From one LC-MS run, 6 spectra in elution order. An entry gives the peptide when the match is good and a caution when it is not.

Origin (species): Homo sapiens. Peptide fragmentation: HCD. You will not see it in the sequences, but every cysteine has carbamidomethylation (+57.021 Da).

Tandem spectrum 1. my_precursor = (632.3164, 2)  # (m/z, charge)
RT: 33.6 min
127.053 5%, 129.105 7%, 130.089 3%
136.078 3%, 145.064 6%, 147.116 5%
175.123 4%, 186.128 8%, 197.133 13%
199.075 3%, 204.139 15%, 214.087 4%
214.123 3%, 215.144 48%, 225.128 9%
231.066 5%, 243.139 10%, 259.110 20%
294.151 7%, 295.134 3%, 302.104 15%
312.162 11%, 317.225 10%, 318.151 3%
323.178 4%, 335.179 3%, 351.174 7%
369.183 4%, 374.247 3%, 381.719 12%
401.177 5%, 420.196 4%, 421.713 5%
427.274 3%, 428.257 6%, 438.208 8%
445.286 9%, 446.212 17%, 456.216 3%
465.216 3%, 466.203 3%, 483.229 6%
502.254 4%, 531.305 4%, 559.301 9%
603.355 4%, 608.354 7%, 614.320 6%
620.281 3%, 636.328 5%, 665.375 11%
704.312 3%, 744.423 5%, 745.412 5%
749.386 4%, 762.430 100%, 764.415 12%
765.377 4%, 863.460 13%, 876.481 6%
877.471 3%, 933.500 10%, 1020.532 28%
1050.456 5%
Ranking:
1. ELSGN(+0.98)PGYQLGK	low
2. ELSGNPGYQLGK at M+1	very low
Precursor neutral mass: 1262.618 Da
Interpreted peaks for the leading candidate:
127.053 5% = n/a, 129.105 7% = n/a, 130.089 3% = y1-NH3+
136.078 3% = Imm-Y, 145.064 6% = n/a, 147.116 5% = n/a
175.123 4% = n/a, 186.128 8% = n/a, 197.133 13% = n/a
199.075 3% = n/a, 204.139 15% = n/a, 214.087 4% = n/a
214.123 3% = n/a, 215.144 48% = n/a, 225.128 9% = n/a
231.066 5% = n/a, 243.139 10% = n/a, 259.110 20% = n/a
294.151 7% = n/a, 295.134 3% = n/a, 302.104 15% = n/a
312.162 11% = n/a, 317.225 10% = n/a, 318.151 3% = n/a
323.178 4% = n/a, 335.179 3% = n/a, 351.174 7% = n/a
369.183 4% = b4-H2O+, 374.247 3% = n/a, 381.719 12% = n/a
401.177 5% = n/a, 420.196 4% = n/a, 421.713 5% = n/a
427.274 3% = n/a, 428.257 6% = y4-NH3+, 438.208 8% = n/a
445.286 9% = y4+, 446.212 17% = n/a, 456.216 3% = n/a
465.216 3% = n/a, 466.203 3% = n/a, 483.229 6% = n/a
502.254 4% = y10-H2O++, 531.305 4% = n/a, 559.301 9% = n/a
603.355 4% = n/a, 608.354 7% = n/a, 614.320 6% = n/a
620.281 3% = n/a, 636.328 5% = n/a, 665.375 11% = n/a
704.312 3% = n/a, 744.423 5% = n/a, 745.412 5% = n/a
749.386 4% = n/a, 762.430 100% = n/a, 764.415 12% = n/a
765.377 4% = n/a, 863.460 13% = n/a, 876.481 6% = n/a
877.471 3% = n/a, 933.500 10% = n/a, 1020.532 28% = n/a
1050.456 5% = n/a

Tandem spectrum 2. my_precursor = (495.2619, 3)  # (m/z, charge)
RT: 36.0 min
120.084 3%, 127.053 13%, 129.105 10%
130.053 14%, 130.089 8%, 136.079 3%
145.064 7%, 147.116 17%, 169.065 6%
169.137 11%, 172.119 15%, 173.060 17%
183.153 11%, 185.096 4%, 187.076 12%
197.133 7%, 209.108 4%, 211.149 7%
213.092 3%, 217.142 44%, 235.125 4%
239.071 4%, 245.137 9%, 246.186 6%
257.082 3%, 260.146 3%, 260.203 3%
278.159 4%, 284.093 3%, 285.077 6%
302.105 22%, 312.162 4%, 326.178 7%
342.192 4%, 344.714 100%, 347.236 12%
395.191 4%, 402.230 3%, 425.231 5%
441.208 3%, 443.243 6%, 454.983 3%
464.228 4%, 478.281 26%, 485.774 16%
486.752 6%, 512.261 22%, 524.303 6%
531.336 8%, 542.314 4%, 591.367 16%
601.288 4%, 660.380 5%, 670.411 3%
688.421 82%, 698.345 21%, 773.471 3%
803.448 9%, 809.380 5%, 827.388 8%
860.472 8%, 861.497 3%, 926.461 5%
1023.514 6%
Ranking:
1. FGYKQGDPIMTVK	low
Precursor neutral mass: 1482.764 Da
Interpreted peaks:
120.084 3% = Imm-F, 127.053 13% = n/a, 129.105 10% = n/a
130.053 14% = n/a, 130.089 8% = n/a, 136.079 3% = Imm-Y
145.064 7% = n/a, 147.116 17% = n/a, 169.065 6% = n/a
169.137 11% = n/a, 172.119 15% = n/a, 173.060 17% = n/a
183.153 11% = n/a, 185.096 4% = n/a, 187.076 12% = n/a
197.133 7% = n/a, 209.108 4% = n/a, 211.149 7% = n/a
213.092 3% = n/a, 217.142 44% = n/a, 235.125 4% = n/a
239.071 4% = n/a, 245.137 9% = n/a, 246.186 6% = n/a
257.082 3% = n/a, 260.146 3% = n/a, 260.203 3% = n/a
278.159 4% = n/a, 284.093 3% = n/a, 285.077 6% = n/a
302.105 22% = n/a, 312.162 4% = n/a, 326.178 7% = n/a
342.192 4% = n/a, 344.714 100% = n/a, 347.236 12% = n/a
395.191 4% = n/a, 402.230 3% = n/a, 425.231 5% = n/a
441.208 3% = n/a, 443.243 6% = n/a, 454.983 3% = n/a
464.228 4% = n/a, 478.281 26% = n/a, 485.774 16% = n/a
486.752 6% = n/a, 512.261 22% = n/a, 524.303 6% = n/a
531.336 8% = n/a, 542.314 4% = n/a, 591.367 16% = n/a
601.288 4% = n/a, 660.380 5% = n/a, 670.411 3% = n/a
688.421 82% = n/a, 698.345 21% = n/a, 773.471 3% = n/a
803.448 9% = y7+, 809.380 5% = n/a, 827.388 8% = n/a
860.472 8% = n/a, 861.497 3% = n/a, 926.461 5% = n/a
1023.514 6% = n/a

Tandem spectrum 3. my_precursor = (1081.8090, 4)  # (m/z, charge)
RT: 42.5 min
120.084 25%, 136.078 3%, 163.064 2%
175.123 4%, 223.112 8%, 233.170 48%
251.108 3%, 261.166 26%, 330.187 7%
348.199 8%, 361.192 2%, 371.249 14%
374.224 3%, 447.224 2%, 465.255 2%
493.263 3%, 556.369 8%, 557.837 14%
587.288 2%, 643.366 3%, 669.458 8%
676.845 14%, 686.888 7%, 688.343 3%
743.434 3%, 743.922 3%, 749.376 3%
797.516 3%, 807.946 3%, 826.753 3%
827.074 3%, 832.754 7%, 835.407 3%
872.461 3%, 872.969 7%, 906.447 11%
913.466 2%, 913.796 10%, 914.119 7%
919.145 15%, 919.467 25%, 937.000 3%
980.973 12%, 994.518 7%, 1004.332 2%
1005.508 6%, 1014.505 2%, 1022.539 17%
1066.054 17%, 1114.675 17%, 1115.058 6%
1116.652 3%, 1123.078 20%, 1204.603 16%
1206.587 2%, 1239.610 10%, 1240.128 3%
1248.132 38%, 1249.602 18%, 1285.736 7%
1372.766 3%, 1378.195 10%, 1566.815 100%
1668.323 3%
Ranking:
1. HQKGIM(+15.99)TQRFVVKFLSYNSGNEEELSGNPGYQLGKPVR	low
Precursor neutral mass: 4323.207 Da
Interpreted peaks:
120.084 25% = Imm-F, 136.078 3% = Imm-Y, 163.064 2% = n/a
175.123 4% = n/a, 223.112 8% = n/a, 233.170 48% = n/a
251.108 3% = n/a, 261.166 26% = n/a, 330.187 7% = n/a
348.199 8% = n/a, 361.192 2% = n/a, 371.249 14% = n/a
374.224 3% = n/a, 447.224 2% = n/a, 465.255 2% = n/a
493.263 3% = n/a, 556.369 8% = n/a, 557.837 14% = n/a
587.288 2% = n/a, 643.366 3% = y12++, 669.458 8% = n/a
676.845 14% = n/a, 686.888 7% = n/a, 688.343 3% = n/a
743.434 3% = n/a, 743.922 3% = n/a, 749.376 3% = n/a
797.516 3% = n/a, 807.946 3% = y15++, 826.753 3% = n/a
827.074 3% = n/a, 832.754 7% = n/a, 835.407 3% = n/a
872.461 3% = y16++, 872.969 7% = y16++ isotope, 906.447 11% = n/a
913.466 2% = n/a, 913.796 10% = n/a, 914.119 7% = n/a
919.145 15% = n/a, 919.467 25% = n/a, 937.000 3% = n/a
980.973 12% = n/a, 994.518 7% = n/a, 1004.332 2% = n/a
1005.508 6% = n/a, 1014.505 2% = n/a, 1022.539 17% = n/a
1066.054 17% = n/a, 1114.675 17% = n/a, 1115.058 6% = n/a
1116.652 3% = n/a, 1123.078 20% = n/a, 1204.603 16% = n/a
1206.587 2% = n/a, 1239.610 10% = n/a, 1240.128 3% = n/a
1248.132 38% = n/a, 1249.602 18% = n/a, 1285.736 7% = n/a
1372.766 3% = n/a, 1378.195 10% = y25++, 1566.815 100% = n/a
1668.323 3% = n/a

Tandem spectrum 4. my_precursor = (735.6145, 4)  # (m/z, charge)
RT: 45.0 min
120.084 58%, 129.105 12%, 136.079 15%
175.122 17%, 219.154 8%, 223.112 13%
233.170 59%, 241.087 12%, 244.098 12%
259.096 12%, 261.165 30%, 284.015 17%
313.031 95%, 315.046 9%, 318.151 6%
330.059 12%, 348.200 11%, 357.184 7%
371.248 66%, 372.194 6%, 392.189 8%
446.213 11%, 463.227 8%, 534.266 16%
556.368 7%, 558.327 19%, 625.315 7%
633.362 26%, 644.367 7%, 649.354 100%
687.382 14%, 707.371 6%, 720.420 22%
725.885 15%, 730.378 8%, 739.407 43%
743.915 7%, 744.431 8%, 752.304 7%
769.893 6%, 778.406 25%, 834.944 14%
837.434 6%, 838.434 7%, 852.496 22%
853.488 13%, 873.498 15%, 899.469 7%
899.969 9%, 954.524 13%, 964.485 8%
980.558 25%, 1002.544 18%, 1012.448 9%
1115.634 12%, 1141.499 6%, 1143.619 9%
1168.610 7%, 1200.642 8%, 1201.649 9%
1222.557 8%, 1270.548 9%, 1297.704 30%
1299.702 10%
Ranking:
1. FLSYNSGNEEELSGNPGYQLGKPVRAL	low
2. CADAPCQKSCPTNLDIKSFITSIANK	very low
Precursor neutral mass: 2938.429 Da
Interpreted peaks for the leading candidate:
120.084 58% = Imm-F, 129.105 12% = n/a, 136.079 15% = n/a
175.122 17% = n/a, 219.154 8% = n/a, 223.112 13% = n/a
233.170 59% = n/a, 241.087 12% = n/a, 244.098 12% = n/a
259.096 12% = n/a, 261.165 30% = n/a, 284.015 17% = n/a
313.031 95% = n/a, 315.046 9% = n/a, 318.151 6% = n/a
330.059 12% = n/a, 348.200 11% = n/a, 357.184 7% = n/a
371.248 66% = n/a, 372.194 6% = n/a, 392.189 8% = n/a
446.213 11% = n/a, 463.227 8% = n/a, 534.266 16% = n/a
556.368 7% = n/a, 558.327 19% = n/a, 625.315 7% = n/a
633.362 26% = n/a, 644.367 7% = n/a, 649.354 100% = n/a
687.382 14% = n/a, 707.371 6% = n/a, 720.420 22% = n/a
725.885 15% = n/a, 730.378 8% = n/a, 739.407 43% = n/a
743.915 7% = n/a, 744.431 8% = n/a, 752.304 7% = n/a
769.893 6% = n/a, 778.406 25% = n/a, 834.944 14% = n/a
837.434 6% = n/a, 838.434 7% = n/a, 852.496 22% = n/a
853.488 13% = n/a, 873.498 15% = n/a, 899.469 7% = n/a
899.969 9% = n/a, 954.524 13% = n/a, 964.485 8% = n/a
980.558 25% = n/a, 1002.544 18% = n/a, 1012.448 9% = b9+
1115.634 12% = n/a, 1141.499 6% = b10+, 1143.619 9% = n/a
1168.610 7% = n/a, 1200.642 8% = n/a, 1201.649 9% = n/a
1222.557 8% = n/a, 1270.548 9% = n/a, 1297.704 30% = n/a
1299.702 10% = n/a

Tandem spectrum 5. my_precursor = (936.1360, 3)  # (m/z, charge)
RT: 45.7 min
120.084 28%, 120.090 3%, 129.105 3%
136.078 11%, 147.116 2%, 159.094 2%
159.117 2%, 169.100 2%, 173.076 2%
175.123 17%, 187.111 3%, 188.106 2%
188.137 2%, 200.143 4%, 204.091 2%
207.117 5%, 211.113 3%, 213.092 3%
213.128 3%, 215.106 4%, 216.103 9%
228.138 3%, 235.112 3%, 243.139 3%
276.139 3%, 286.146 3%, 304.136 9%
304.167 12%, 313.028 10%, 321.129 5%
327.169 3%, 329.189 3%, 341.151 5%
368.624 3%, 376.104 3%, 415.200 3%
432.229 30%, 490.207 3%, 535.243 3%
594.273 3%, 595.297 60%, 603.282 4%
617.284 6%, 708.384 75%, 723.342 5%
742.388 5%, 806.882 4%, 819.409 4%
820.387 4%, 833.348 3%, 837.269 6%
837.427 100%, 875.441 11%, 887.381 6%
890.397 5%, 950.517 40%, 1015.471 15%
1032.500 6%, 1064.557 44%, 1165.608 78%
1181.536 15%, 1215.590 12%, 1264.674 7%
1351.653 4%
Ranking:
1. (+43.01)-APVAFLHNFDVKCVTNLELYQER	low
Precursor neutral mass: 2805.386 Da
Interpreted peaks:
120.084 28% = Imm-F, 120.090 3% = n/a, 129.105 3% = n/a
136.078 11% = Imm-Y, 147.116 2% = n/a, 159.094 2% = n/a
159.117 2% = n/a, 169.100 2% = n/a, 173.076 2% = n/a
175.123 17% = n/a, 187.111 3% = n/a, 188.106 2% = n/a
188.137 2% = n/a, 200.143 4% = n/a, 204.091 2% = n/a
207.117 5% = n/a, 211.113 3% = n/a, 213.092 3% = n/a
213.128 3% = n/a, 215.106 4% = n/a, 216.103 9% = n/a
228.138 3% = n/a, 235.112 3% = n/a, 243.139 3% = n/a
276.139 3% = n/a, 286.146 3% = y2-H2O+, 304.136 9% = n/a
304.167 12% = y2+, 313.028 10% = n/a, 321.129 5% = n/a
327.169 3% = n/a, 329.189 3% = n/a, 341.151 5% = n/a
368.624 3% = n/a, 376.104 3% = n/a, 415.200 3% = y3-NH3+
432.229 30% = n/a, 490.207 3% = n/a, 535.243 3% = n/a
594.273 3% = n/a, 595.297 60% = n/a, 603.282 4% = n/a
617.284 6% = n/a, 708.384 75% = n/a, 723.342 5% = n/a
742.388 5% = n/a, 806.882 4% = n/a, 819.409 4% = y6-H2O+
820.387 4% = y6-NH3+, 833.348 3% = n/a, 837.269 6% = n/a
837.427 100% = n/a, 875.441 11% = b8-H2O+, 887.381 6% = n/a
890.397 5% = n/a, 950.517 40% = n/a, 1015.471 15% = n/a
1032.500 6% = n/a, 1064.557 44% = y8+, 1165.608 78% = n/a
1181.536 15% = n/a, 1215.590 12% = n/a, 1264.674 7% = y10+
1351.653 4% = n/a

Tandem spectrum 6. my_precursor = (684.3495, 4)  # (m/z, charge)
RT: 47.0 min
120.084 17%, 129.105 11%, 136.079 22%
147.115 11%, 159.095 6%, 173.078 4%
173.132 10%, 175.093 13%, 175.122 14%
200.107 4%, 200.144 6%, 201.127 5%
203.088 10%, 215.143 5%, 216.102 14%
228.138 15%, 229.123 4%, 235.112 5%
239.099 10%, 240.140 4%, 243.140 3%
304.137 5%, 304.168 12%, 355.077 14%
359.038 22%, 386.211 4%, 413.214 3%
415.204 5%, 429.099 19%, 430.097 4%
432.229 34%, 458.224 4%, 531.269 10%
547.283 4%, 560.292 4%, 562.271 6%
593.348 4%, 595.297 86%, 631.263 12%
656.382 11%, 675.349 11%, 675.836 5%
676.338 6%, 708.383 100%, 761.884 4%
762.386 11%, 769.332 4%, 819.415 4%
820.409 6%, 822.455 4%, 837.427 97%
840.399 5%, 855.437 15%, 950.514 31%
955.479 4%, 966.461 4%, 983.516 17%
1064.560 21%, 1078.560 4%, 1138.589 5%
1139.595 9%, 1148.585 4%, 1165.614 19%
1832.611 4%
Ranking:
1. (+42.01)-PVAFLHNFDVKCVTNLELYQER	low
Precursor neutral mass: 2733.369 Da
Interpreted peaks:
120.084 17% = n/a, 129.105 11% = n/a, 136.079 22% = n/a
147.115 11% = n/a, 159.095 6% = n/a, 173.078 4% = n/a
173.132 10% = n/a, 175.093 13% = n/a, 175.122 14% = y1+
200.107 4% = n/a, 200.144 6% = n/a, 201.127 5% = n/a
203.088 10% = n/a, 215.143 5% = n/a, 216.102 14% = n/a
228.138 15% = n/a, 229.123 4% = n/a, 235.112 5% = n/a
239.099 10% = n/a, 240.140 4% = n/a, 243.140 3% = n/a
304.137 5% = n/a, 304.168 12% = n/a, 355.077 14% = n/a
359.038 22% = n/a, 386.211 4% = n/a, 413.214 3% = n/a
415.204 5% = n/a, 429.099 19% = n/a, 430.097 4% = n/a
432.229 34% = n/a, 458.224 4% = n/a, 531.269 10% = n/a
547.283 4% = n/a, 560.292 4% = n/a, 562.271 6% = n/a
593.348 4% = n/a, 595.297 86% = n/a, 631.263 12% = n/a
656.382 11% = n/a, 675.349 11% = n/a, 675.836 5% = n/a
676.338 6% = b17+++, 708.383 100% = n/a, 761.884 4% = n/a
762.386 11% = n/a, 769.332 4% = n/a, 819.415 4% = y6-H2O+
820.409 6% = n/a, 822.455 4% = n/a, 837.427 97% = n/a
840.399 5% = n/a, 855.437 15% = n/a, 950.514 31% = n/a
955.479 4% = n/a, 966.461 4% = n/a, 983.516 17% = n/a
1064.560 21% = n/a, 1078.560 4% = n/a, 1138.589 5% = n/a
1139.595 9% = n/a, 1148.585 4% = n/a, 1165.614 19% = n/a
1832.611 4% = n/a